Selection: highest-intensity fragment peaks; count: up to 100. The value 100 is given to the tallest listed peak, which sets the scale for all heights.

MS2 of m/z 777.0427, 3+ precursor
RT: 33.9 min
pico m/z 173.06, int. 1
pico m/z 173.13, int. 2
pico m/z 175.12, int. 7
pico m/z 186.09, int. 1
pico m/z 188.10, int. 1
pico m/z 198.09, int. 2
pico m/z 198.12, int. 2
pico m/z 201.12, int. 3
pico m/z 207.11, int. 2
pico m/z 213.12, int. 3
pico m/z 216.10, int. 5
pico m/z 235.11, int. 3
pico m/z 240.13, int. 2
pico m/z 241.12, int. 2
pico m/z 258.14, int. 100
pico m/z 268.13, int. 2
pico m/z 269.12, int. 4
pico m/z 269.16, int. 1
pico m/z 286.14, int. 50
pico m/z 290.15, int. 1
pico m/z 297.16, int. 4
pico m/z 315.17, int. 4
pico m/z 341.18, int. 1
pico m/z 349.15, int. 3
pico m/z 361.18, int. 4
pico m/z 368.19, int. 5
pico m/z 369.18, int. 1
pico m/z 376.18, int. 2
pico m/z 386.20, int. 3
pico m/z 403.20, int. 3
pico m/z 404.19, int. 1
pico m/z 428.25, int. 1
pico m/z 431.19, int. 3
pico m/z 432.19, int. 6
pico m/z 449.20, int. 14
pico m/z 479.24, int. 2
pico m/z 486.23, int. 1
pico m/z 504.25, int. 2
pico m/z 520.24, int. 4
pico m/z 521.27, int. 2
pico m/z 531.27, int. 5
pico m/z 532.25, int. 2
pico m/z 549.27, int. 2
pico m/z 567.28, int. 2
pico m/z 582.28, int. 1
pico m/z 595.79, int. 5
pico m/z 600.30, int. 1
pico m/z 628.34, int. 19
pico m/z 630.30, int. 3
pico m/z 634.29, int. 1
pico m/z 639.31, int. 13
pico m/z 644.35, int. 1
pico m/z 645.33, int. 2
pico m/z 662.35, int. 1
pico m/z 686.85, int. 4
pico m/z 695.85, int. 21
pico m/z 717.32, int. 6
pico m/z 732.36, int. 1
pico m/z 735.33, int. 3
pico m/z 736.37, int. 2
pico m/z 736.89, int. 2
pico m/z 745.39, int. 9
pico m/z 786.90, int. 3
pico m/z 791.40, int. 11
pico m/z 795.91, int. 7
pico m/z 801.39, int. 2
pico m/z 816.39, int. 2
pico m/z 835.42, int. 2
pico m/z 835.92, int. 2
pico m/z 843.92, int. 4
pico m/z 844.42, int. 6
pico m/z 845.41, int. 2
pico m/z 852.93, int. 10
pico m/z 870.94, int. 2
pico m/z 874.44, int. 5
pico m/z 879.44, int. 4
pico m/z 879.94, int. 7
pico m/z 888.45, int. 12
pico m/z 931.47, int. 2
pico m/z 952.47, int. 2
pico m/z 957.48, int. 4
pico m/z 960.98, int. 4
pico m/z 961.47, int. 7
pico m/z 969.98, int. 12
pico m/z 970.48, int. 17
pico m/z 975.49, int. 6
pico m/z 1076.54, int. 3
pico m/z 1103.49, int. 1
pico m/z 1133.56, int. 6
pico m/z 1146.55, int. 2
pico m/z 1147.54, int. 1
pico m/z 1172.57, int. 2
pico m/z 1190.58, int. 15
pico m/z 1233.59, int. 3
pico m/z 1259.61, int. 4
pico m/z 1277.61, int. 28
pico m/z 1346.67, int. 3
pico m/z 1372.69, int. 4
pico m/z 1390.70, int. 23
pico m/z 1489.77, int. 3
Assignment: (carb)-SFMESGGTVLSTNWSDVGKRK (weak, 60%)
Observed mass: 2328.106 Da
Matched peaks:
y13-NH3++ 736.89
y18-NH3++ 952.47
y18++ 960.98
y18++ isotope 961.47

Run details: The sample was obtained from Homo sapiens. Recorded for this sample: run type: fraction series; strain: MHCC97H; material: cells; health: hepatocellular carcinoma; method: Q Exactive, data-dependent LC-MS/MS; fraction: fraction 8. Fragmentation type: HCD.